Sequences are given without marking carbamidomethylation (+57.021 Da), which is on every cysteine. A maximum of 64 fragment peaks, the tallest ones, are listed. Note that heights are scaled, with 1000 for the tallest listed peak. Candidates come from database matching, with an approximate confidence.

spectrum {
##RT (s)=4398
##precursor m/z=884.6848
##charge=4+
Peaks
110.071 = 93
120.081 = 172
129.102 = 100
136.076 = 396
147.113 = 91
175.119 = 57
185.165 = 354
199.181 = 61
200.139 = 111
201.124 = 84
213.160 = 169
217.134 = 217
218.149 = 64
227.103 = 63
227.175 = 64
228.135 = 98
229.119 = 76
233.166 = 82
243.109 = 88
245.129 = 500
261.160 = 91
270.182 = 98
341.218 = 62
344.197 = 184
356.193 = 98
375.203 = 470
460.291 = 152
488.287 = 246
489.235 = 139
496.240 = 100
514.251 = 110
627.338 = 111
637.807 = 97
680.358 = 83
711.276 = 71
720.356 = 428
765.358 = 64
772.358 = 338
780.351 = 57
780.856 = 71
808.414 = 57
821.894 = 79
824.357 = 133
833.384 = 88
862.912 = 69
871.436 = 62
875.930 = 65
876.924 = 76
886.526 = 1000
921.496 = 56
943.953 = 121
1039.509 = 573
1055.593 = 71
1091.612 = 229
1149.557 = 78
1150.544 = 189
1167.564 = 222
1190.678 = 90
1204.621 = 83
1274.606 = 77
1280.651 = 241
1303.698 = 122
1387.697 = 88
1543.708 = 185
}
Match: VLGVTELHM(ox)YDIYVPFVPEMDTHIPFEEAK (confidence 0.90)
Chemical formula: C164H243N35O48S2
Error: +0.3 ppm
Share of listed intensity explained: 34%
Bonds covered: 10 of 29
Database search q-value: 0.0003
Protein match: Oligopeptidase F (pepF, A0A857DHE3)
Organism: Dehalobacter restrictus
Precursor neutral mass: 3534.710 Da
Stretches of unproven order: V1-L2, V4-D11, Y13-V14, P15-F16, P18-I24, P25-E28
Annotated peaks: 720.36 -> y_6, 136.08 -> immonium Y, 185.17 -> a_2, 772.36 -> y_13^2+, 1543.71 -> y_13, 344.20 -> int VPF, 120.08 -> immonium F, 213.16 -> b_2, 943.95 -> y_16^2+, 200.14 -> y_2-H2O, 129.10 -> y_1-H2O, 270.18 -> b_3, 637.81 -> b_11^2+, 110.07 -> immonium H, 147.11 -> y_1, 1387.70 -> b_12, 201.12 -> y_2-NH3, 821.89 -> y_14^2+, 1274.61 -> b_11, 711.28 -> int PEMDTH, 218.15 -> y_2
Probable co-eluting peptide: LFNIIQPDEAYFGLK, charge 2, m/z 884.47; its peaks: 261.16 -> b_2, 375.20 -> b_3, 488.29 -> b_4, 1039.51 -> y_9, 1167.56 -> y_10, 1280.65 -> y_11

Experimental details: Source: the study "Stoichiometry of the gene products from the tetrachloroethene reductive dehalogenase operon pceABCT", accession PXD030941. The sample was prepared from Dehalobacter restrictus. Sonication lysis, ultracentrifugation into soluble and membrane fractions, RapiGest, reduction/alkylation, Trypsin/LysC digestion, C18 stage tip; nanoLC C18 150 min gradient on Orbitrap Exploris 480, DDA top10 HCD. Protease used: trypsin. The instrument was Orbitrap Exploris 480, and the fragmentation method was HCD.